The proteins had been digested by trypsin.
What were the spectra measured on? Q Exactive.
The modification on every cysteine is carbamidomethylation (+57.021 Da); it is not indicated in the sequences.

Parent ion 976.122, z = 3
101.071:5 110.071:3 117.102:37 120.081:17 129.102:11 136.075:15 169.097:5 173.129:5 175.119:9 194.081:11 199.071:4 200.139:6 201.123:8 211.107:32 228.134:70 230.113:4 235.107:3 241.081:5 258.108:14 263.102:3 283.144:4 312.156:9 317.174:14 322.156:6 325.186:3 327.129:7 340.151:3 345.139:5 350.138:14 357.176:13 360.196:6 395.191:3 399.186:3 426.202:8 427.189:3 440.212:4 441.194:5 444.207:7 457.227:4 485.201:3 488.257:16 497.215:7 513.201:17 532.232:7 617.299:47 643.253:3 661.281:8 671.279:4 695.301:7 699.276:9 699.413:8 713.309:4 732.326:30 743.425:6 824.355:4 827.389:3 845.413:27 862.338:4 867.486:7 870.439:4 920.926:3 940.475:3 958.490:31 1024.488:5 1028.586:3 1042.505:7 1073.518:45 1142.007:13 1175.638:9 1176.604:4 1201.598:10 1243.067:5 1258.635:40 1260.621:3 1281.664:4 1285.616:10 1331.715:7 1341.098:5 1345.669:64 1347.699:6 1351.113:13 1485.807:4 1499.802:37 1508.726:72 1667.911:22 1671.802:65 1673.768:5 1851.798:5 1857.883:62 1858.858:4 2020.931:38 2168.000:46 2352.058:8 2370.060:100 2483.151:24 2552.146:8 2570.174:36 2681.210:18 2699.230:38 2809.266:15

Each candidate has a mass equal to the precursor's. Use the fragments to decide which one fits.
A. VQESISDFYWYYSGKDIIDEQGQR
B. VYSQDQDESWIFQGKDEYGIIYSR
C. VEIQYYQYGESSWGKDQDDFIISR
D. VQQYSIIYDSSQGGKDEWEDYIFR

Answer: A

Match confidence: 0.99
Labelled peaks:
mz,ion
175.119,y1
360.196,y3
488.257,y4
617.299,y5
732.326,y6
845.413,y7
958.490,y8
1073.518,y9
1258.635,y11
1345.669,y12
1508.726,y13
1671.802,y14
1857.883,y15
2020.931,y16
2168.000,y17
1142.007,y18++
2370.060,y19
2483.151,y20
2570.174,y21
2699.230,y22
228.134,b2
357.176,b3
444.207,b4
827.389,y7-H2O
940.475,y8-H2O
920.926,y15-NH3++
2352.058,y19-H2O
2552.146,y21-H2O
2681.210,y22-H2O
1341.098,y22-H2O++
2809.266,y23-H2O
211.107,b2-NH3
340.151,b3-NH3
426.202,b4-H2O
200.139,a2
173.129,int. SI-CO
201.123,int. SI
230.113,int. QE-CO
235.107,int. DF-CO
258.108,int. QE
263.102,int. DF
327.129,int. QES-H2O
345.139,int. QES
457.227,int. DIID
497.215,int. FYW
101.071,Q immonium
120.081,F immonium
136.075,Y immonium